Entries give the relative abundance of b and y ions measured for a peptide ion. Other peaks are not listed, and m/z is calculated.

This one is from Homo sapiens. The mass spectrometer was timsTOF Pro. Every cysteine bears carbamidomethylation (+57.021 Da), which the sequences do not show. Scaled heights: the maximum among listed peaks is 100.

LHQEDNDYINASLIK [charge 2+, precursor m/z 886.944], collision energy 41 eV
[373.281,69] "y3"
[379.209,71] "b3"
[623.278,42] "b5"
[645.393,72] "y6"
[737.321,69] "b6"
[758.477,36] "y7"
[852.348,100] "b7"
[921.540,43] "y8"
[1015.412,15] "b8"
[1036.567,32] "y9"
[1128.496,41] "b9"
[1242.539,64] "b10"
[1265.637,50] "y11"
[1394.680,64] "y12"

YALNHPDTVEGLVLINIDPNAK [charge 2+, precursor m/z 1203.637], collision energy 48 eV
[348.192,91] "b3"
[429.246,100] "y4"
[544.273,78] "y5"
[599.294,63] "b5"
[657.357,38] "y6"
[771.400,45] "y7"
[811.373,38] "b7"
[884.484,30] "y8"
[912.421,54] "b8"
[997.568,50] "y9"

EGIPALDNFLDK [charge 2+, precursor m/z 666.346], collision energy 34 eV
[262.140,48] "y2"
[300.155,28] "b3"
[397.208,55] "b4"
[468.245,30] "b5"
[522.292,23] "y4"
[581.329,25] "b6"
[636.335,100] "y5"
[751.362,11] "y6"
[864.446,26] "y7"
[935.483,62] "y8"
[957.468,19] "b9"
[1032.536,97] "y9"

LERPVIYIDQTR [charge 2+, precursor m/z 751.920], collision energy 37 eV
[399.235,47] "b3"
[404.225,43] "y3"
[519.252,100] "y4"
[708.440,41] "b6"
[871.504,48] "b7"
[1099.615,45] "b9"
[1104.605,45] "y9"

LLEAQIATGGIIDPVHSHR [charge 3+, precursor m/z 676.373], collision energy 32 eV
[227.175,7] "b2"
[268.638,14] "y4++"
[312.178,16] "y2"
[356.218,17] "b3"
[366.699,13] "y6++"
[399.210,38] "y3"
[424.212,18] "y7++"
[427.255,27] "b4"
[480.754,11] "y8++"
[536.269,24] "y4"
[537.296,23] "y9++"
[555.314,26] "b5"
[565.807,13] "y10++"
[594.318,16] "y11++"
[635.337,10] "y5"
[644.841,36] "y12++"
[668.398,19] "b6"
[680.360,100] "y13++"
[732.390,32] "y6"
[736.902,48] "y14++"
[739.435,9] "b7"
[800.931,23] "y15++"
[836.450,39] "y16++"
[840.483,6] "b8"
[847.417,43] "y7"
[897.504,8] "b9"
[900.971,36] "y17++"
[954.525,15] "b10"
[957.513,10] "y18++"
[960.501,33] "y8"
[1067.609,8] "b11"
[1073.585,13] "y9"
[1130.607,12] "y10"
[1187.628,4] "y11"
[1288.676,8] "y12"
[1359.713,7] "y13"
[1472.797,6] "y14"

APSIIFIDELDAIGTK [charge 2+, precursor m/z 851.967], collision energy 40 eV
[305.182,65] "y3"
[369.213,100] "b4"
[418.266,44] "y4"
[482.297,93] "b5"
[489.303,67] "y5"
[604.330,90] "y6"
[629.366,62] "b6"
[717.414,48] "y7"
[742.450,86] "b7"
[846.457,77] "y8"
[961.484,48] "y9"
[1074.568,51] "y10"
[1221.636,41] "y11"
[1334.720,9] "y12"
[1398.751,24] "b13"

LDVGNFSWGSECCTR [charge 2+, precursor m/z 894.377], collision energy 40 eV
[385.208,33] "b4"
[436.197,23] "y3"
[499.251,33] "b5"
[596.228,25] "y4"
[646.320,52] "b6"
[725.271,34] "y5"
[733.352,27] "b7"
[812.303,54] "y6"
[869.324,100] "y7"
[919.431,20] "b8"
[1055.403,24] "y8"
[1142.435,46] "y9"
[1289.504,23] "y10"
[1403.547,42] "y11"
[1460.568,17] "y12"